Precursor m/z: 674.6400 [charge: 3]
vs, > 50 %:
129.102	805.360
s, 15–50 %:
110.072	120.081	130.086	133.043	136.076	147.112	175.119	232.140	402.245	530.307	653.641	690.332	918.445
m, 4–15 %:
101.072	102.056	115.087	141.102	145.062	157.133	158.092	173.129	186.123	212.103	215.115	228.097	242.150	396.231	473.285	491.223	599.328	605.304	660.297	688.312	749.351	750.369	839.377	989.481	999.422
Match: EGPN(+0.98)KTGTSC(+57.02)ALDC(+57.02)GAGIGR [85%]; other [15%]
Modified residues: deamidation on N4, carbamidomethylation on C10 and carbamidomethylation on C14
Theoretical neutral mass: 2020.8942 Da
Residues the ladder does not order: E1-C10, G17-I18
Ions assigned: a1 102.056, Imm-C(cam) 133.043, y1-NH3 158.092, y1 175.119, y2-NH3 215.115, y2 232.140, int. AGI 242.150, y4 402.245, y5 473.285, y6 530.307, y13-H2O 2+ 660.297, y7 690.332, y8 805.360, y9 918.445, y10 989.481

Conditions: The specimen is from Homo sapiens. Sample details: material: primary fibroblasts; treatment: interleukin 1-beta; extract: cytoplasmic fraction; method: Q Exactive, data-dependent, label-free. Cleavage enzyme: trypsin. Acquired with HCD fragmentation.